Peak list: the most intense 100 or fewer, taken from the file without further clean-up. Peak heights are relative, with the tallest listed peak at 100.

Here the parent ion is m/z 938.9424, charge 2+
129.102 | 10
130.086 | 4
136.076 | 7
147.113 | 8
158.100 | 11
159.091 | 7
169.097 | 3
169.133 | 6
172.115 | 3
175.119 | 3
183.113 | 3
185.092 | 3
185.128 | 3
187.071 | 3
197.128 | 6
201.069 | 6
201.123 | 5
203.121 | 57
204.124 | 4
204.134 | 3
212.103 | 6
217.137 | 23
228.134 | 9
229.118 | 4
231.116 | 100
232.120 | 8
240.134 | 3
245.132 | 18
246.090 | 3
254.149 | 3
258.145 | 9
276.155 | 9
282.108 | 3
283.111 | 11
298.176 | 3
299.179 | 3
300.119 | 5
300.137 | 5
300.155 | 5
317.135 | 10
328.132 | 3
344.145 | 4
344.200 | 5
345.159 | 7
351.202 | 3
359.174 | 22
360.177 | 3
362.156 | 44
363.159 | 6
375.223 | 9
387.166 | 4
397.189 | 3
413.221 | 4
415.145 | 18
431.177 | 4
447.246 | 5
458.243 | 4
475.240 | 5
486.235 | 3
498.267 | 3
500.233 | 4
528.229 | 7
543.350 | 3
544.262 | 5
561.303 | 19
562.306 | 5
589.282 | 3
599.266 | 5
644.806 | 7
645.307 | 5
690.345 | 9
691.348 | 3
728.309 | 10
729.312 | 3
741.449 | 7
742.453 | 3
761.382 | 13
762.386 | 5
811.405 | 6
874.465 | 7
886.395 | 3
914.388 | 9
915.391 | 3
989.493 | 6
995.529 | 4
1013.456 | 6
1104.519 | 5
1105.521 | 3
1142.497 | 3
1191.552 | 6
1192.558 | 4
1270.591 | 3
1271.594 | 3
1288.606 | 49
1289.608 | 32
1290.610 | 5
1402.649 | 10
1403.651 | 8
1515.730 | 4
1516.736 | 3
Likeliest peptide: MVMLNPSDDIAEWVEK, 99%
Precursor error: -2.4 ppm
Intensity explained: 78%
Bond coverage: 14 of 15
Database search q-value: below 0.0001
Source protein: Fumarate hydratase class I (VSAL_I1347, B6EKE8)
Organism: Aliivibrio salmonicida
Stretches of unproven order: M1-V2
Ions assigned: y(1)-H2O = 129.102, y(1)-NH3 = 130.086, y(1) = 147.113, imm(W) = 159.091, int. PS = 185.092, int. IA = 185.128, int. DI-CO = 201.123, a(2) = 203.121, a(2) iso1 = 204.124, int. NP = 212.103, int. ML-CO = 217.137, int. LN = 228.134, int. DI = 229.118, b(2) = 231.116, b(2) iso1 = 232.120, int. ML = 245.132, y(2)-H2O = 258.145, y(2) = 276.155, int. PSD-H2O = 282.108, int. PSD = 300.119, int. DIA = 300.155, b(3)-H2O = 344.145, int. VML = 344.200, int. MLN = 359.174, int. MLN iso1 = 360.177, b(3) = 362.156, b(3) iso1 = 363.159, y(3) = 375.223, int. AEW = 387.166, int. PSDD = 415.145, int. SDDI = 431.177, a(4) = 447.246, int. VMLN = 458.243, b(4) = 475.240, int. AEWV = 486.235, int. PSDDI = 528.229, y(4) = 561.303, y(4) iso1 = 562.306, b(5) = 589.282, int. PSDDIA = 599.266, y(11)^2+ = 644.806, y(11)^2+ iso1 = 645.307, y(5) = 690.345, y(5) iso1 = 691.348, y(6) = 761.382, y(6) iso1 = 762.386, y(7) = 874.465, y(8) = 989.493, y(9) = 1104.519, y(9) iso1 = 1105.521, y(10) = 1191.552, y(10) iso1 = 1192.558, y(11)-H2O = 1270.591, y(11)-H2O iso1 = 1271.594, y(11) = 1288.606, y(11) iso1 = 1289.608, y(11) iso2 = 1290.610, y(12) = 1402.649, y(12) iso1 = 1403.651, y(13) = 1515.730, y(13) iso1 = 1516.736

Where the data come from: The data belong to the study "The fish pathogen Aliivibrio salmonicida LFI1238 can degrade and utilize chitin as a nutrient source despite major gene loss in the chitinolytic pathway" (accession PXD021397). Derived from Aliivibrio salmonicida LFI1238. The sample: strain: LFI1238; medium: minimal medium with 1% beta-chitin as sole carbon source; time: mid-exponential phase. Protease used: trypsin. Data were collected with HCD fragmentation on Q Exactive.